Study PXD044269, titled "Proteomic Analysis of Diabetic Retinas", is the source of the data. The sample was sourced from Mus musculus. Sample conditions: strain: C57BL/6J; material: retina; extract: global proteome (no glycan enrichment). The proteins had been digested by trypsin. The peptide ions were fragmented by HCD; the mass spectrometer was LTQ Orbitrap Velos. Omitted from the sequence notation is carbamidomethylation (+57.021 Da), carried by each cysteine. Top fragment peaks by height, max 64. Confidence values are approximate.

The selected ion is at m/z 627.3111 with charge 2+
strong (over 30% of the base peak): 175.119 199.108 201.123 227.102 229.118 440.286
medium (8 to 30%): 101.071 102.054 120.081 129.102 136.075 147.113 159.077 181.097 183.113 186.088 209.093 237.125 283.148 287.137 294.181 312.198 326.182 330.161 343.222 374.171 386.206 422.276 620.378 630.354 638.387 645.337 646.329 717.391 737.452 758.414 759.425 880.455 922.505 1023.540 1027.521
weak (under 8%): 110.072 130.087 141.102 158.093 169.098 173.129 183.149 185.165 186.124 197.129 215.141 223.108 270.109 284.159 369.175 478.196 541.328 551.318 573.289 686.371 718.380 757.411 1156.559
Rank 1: PEFYSSSIPAR (confidence 99%)
Mods: none | Chemical formula: C57H84N14O18 | Calculated mass: 1252.6088 Da | Precursor error: -0.9 ppm | Matched intensity: 32% | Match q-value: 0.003 | Neutral mass: 1252.608 Da | Termini: one end was not made by the enzyme | Order not shown by the fragments: S6-A10
Peak identities: {"immonium E": 102.054, "immonium F": 120.081, "immonium Y": 136.075, "y1-17": 158.093, "y1": 175.119, "a2": 199.108, "b2-18": 209.093, "b2": 227.102, "y3-17": 326.182, "b3": 374.171, "y6": 630.354, "y7": 717.391, "y8": 880.455, "y9": 1027.521, "y10": 1156.559}